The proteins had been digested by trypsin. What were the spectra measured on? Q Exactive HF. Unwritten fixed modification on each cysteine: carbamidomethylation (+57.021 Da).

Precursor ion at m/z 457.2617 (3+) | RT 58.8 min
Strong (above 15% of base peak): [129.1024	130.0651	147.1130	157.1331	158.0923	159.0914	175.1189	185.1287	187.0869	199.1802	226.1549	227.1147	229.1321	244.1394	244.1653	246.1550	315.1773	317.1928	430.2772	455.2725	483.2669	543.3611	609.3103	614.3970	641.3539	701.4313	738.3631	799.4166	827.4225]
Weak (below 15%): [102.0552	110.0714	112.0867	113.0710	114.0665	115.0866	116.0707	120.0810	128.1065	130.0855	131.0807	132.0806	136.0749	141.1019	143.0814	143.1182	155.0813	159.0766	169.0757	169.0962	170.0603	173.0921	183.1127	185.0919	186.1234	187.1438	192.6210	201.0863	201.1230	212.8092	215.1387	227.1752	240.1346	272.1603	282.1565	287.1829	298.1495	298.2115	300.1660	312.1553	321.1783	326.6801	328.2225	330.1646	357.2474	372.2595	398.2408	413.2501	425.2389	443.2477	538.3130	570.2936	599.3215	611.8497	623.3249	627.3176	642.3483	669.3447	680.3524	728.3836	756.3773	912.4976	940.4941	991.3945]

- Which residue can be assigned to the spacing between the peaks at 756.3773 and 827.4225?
  Gap 71.0452: alanine (A), residue mass 71.0371.

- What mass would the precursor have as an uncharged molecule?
  1368.763 Da, found by subtracting 1.00728 from the m/z and multiplying the difference by 3.

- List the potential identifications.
  SRAPAWSALIAAR
Confidence in the match: very strong, 99%

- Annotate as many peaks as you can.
  imm(R-NH3) (112.09), int. AA-CO (115.09), int. SA-CO (131.08), int. AP-CO (141.10), int. AA (143.08), int. AL-CO (157.13), b_3++ (158.09), int. SA (159.08), imm(W) (159.09), int. AP (169.10), y_1 (175.12), int. AL (185.13), int. LI-CO (199.18), b_2-NH3 (227.11), int. LI (227.18), y_2-NH3 (229.13), int. APA (240.13), b_2 (244.14), y_2 (246.16), int. SAL (272.16), a_3 (287.18), b_3-NH3 (298.15), int. ALI (298.21), y_3-NH3 (300.17), b_3 (315.18), y_3 (317.19), y_4-NH3 (413.25), y_4 (430.28), a_5 (455.27), b_5 (483.27), y_5 (543.36), y_6 (614.40), a_6 (641.35), b_6 (669.34), y_7 (701.43), a_7 (728.38), b_7-H2O (738.36), b_7 (756.38), a_8 (799.42), b_8 (827.42), b_9 (940.49)

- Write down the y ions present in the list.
  y1, y2, y3, y4, y5, y6 and y7.

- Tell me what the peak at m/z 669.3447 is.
  m/z 669.3447 represents b_6, namely the first 6 residues (SRAPAW), charge 1+.

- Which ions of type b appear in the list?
  b2, b3, b5, b6, b7, b8 and b9.

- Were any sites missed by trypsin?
  1 in total, after R2.